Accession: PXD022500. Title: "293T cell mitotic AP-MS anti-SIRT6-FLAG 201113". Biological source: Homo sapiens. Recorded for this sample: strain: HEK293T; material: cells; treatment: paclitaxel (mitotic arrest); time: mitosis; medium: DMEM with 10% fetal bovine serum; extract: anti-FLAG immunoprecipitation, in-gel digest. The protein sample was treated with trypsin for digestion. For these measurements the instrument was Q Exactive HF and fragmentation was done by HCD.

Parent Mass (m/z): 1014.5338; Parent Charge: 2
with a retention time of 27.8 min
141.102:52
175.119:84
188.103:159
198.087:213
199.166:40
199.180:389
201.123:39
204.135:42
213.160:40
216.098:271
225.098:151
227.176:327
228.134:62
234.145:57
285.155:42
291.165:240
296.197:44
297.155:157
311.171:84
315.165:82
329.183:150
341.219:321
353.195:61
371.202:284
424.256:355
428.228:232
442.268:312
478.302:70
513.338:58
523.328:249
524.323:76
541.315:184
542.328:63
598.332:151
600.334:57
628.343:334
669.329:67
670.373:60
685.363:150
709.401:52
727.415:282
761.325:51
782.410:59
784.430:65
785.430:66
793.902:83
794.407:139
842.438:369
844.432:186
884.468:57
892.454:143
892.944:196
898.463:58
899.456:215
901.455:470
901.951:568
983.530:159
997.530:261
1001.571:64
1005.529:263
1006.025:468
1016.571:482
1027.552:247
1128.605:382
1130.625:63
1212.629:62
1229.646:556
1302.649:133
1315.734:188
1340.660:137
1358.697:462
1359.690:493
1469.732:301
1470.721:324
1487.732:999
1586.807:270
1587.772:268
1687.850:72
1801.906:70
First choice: LLNTVEETTK[+57.0215]DVSGLHSK
Posterior probability: 40%
Next best: LLNTVEETTKD[+57.0215]VSGLHSK (15%); LLNTVEETTKDVSGLH[+57.0215]SK (5%); LLNTVEETTKDVSGLHSK[+57.0215] (5%); another sequence or form (35%)
The site of the modification is ambiguous.
Measured neutral mass: 2027.053 Da
Peak annotations for the leading candidate: internal NT-CO 188.103; internal NT-H2O 198.087; a2 199.180; internal TV 201.123; internal NT 216.098; internal HS 225.098; b2 227.176; internal LN 228.134; y2 234.145; internal NTV-H2O 297.155; internal LNT-H2O 311.171; internal NTV 315.165; internal LNT 329.183; b3 341.219; y3-H2O 353.195; y3 371.202; b4-H2O 424.256; b4 442.268; b5-H2O 523.328; y5 541.315; y6 628.343; b6 670.373; y7-H2O 709.401; y7 727.415; y14++ 793.902; y14++ isotope 794.407; y8 842.438; y15++ 844.432; y16-H2O++ 892.454; y16-NH3++ 892.944; y16++ 901.455; y16++ isotope 901.951; precursor-H2O++ 1005.529; precursor-NH3++ 1006.025; y9 1027.552; y10 1128.605; y11-NH3 1212.629; y11 1229.646; y12-H2O 1340.660; y12 1358.697; y12 isotope 1359.690; b13-H2O 1469.732; b13-NH3 1470.721; y14 1586.807; y15 1687.850; y16 1801.906